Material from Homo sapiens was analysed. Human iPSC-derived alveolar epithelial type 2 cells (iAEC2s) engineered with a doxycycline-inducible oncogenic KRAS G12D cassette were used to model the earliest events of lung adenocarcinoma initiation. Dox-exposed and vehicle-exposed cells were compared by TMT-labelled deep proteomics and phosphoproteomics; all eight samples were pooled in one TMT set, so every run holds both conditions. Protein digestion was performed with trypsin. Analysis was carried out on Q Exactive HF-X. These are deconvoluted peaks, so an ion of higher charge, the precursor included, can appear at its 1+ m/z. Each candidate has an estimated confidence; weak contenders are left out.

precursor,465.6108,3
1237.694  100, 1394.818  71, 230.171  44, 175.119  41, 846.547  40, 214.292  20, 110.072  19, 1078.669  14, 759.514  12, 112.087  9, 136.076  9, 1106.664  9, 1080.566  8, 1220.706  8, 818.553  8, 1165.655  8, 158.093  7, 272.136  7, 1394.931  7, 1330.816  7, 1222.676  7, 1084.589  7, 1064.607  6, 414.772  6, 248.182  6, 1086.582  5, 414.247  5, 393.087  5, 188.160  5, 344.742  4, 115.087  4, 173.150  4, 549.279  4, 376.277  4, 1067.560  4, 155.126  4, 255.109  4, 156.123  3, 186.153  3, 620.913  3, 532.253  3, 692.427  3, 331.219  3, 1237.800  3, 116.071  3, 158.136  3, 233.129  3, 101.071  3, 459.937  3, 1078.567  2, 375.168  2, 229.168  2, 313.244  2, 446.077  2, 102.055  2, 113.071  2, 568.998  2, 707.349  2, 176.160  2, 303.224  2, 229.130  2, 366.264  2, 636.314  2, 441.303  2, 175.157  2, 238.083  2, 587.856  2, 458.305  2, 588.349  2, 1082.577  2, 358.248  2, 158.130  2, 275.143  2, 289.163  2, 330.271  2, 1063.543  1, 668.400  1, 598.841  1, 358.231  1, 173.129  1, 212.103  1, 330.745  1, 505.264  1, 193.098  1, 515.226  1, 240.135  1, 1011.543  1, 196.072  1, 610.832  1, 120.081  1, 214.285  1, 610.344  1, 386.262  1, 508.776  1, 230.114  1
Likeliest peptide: [+229.1629]-TK[+229.1629]ASPYNR, probability 99%
Theoretical neutral mass: 1393.8083 Da; Error: +1.6 ppm; Bonds covered: 6 of 7; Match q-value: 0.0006; Organism: Homo sapiens; Order not shown by the fragments: P5-Y6
Assignments: 1394.818 = precursor, 230.171 = cleaved tag, 175.119 = y1, 846.547 = b4, 1078.669 = a6, 759.514 = b3, 112.087 = immonium R-NH3, 136.076 = immonium Y, 1106.664 = b6, 1220.706 = b7, 818.553 = a4, 158.093 = y1-NH3, 272.136 = y2-NH3, 1064.607 = y7, 414.772 = b4-H2O^2, 344.742 = b2^2, 549.279 = y4, 532.253 = y4-NH3, 331.219 = b1, 459.937 = precursor-NH3^3, 375.168 = internal PYN, 707.349 = y6, 303.224 = a1, 636.314 = y5, 275.143 = y4^2, 289.163 = y2